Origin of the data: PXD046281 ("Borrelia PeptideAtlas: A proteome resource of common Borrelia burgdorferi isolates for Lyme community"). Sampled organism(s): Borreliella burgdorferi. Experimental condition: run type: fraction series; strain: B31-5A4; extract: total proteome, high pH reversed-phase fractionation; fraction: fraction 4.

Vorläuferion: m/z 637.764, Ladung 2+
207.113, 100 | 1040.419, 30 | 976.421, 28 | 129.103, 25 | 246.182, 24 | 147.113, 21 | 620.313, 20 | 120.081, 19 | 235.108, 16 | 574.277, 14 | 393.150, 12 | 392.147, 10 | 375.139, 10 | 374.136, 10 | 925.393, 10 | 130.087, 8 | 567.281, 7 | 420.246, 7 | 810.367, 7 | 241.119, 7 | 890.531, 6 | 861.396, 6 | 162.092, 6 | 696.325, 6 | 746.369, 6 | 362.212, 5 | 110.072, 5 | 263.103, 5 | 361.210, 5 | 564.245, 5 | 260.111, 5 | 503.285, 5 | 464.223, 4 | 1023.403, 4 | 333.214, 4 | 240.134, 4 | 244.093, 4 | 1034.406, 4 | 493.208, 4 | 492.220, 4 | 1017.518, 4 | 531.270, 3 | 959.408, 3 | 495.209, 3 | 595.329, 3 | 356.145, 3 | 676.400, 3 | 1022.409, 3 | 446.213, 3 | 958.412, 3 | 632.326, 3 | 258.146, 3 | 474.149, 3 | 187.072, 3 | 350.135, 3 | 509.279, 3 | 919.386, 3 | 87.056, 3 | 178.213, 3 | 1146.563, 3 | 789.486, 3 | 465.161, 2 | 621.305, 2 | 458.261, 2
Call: SFDDNEM[Oxidation]SSVK
ID confidence: 99%
Elemental formula: C51H79N13O23S | Monoisotopic mass: 1273.5132 Da | Matched intensity: 65% | Bond coverage: 9 of 10
Fragment annotation: 207.113: a2+; 1040.419: y9+; 976.421: y9-CH4SO+; 129.103: y1-H2O+; 246.182: y2+; 147.113: y1+; 120.081: imm. F; 235.108: b2+; 925.393: y8+; 130.087: y1-NH3+; 567.281: y5+; 420.246: y4+; 810.367: y7+; 861.396: y8-CH4SO+; 696.325: y6+; 746.369: y7-CH4SO+; 263.103: internal FD; 503.285: y5-CH4SO+; 1023.403: y9-NH3+; 333.214: y3+; 244.093: internal NE; 1022.409: y9-H2O+; 632.326: y6-CH4SO+; 474.149: internal DDNE; 350.135: b3+; 87.056: imm. N; 465.161: b4+